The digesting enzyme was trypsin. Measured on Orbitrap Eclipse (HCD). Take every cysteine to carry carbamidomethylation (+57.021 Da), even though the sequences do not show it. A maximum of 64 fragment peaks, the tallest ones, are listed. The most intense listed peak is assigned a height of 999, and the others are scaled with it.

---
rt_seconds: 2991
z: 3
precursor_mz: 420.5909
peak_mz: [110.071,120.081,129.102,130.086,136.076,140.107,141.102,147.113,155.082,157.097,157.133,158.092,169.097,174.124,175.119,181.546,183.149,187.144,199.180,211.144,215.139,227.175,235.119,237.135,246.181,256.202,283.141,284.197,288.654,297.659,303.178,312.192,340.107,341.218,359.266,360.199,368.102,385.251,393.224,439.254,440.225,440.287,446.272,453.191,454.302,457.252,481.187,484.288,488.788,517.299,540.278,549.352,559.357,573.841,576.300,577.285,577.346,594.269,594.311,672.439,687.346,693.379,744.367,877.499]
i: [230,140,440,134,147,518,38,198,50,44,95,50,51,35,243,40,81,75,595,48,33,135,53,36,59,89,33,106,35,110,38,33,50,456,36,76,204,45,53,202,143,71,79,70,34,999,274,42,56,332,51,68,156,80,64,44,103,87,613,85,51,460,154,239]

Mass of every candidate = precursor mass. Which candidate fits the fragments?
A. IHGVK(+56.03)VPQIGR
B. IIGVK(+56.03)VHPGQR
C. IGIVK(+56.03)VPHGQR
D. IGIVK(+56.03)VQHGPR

B (IIGVK(+56.03)VHPGQR). Looking at matched b and y ions, we get 2 for A, 14 for B, 11 for C and 9 for D.

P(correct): 0.90
Peak labels: imm H (110.07); GV-CO internal (129.10); PG internal (155.08); GV internal (157.10); y_1-NH3+ (158.09); y_1+ (175.12); a_2+ (199.18); b_2+ (227.18); HP internal (235.12); VH internal (237.14); a_3+ (256.20); PGQ internal (283.14); b_3+ (284.20); y_5++ (297.66); y_2+ (303.18); GVK(+56.03) internal (341.22); y_3+ (360.20); y_7++ (439.25); y_4-NH3+ (440.23); GVK(+56.03)V internal (440.29); IGVK(+56.03) internal (454.30); y_4+ (457.25); y_8++ (488.79); y_9++ (517.30); y_10++ (573.84); y_5-NH3+ (577.29); y_5+ (594.31); y_6+ (693.38); y_7+ (877.50)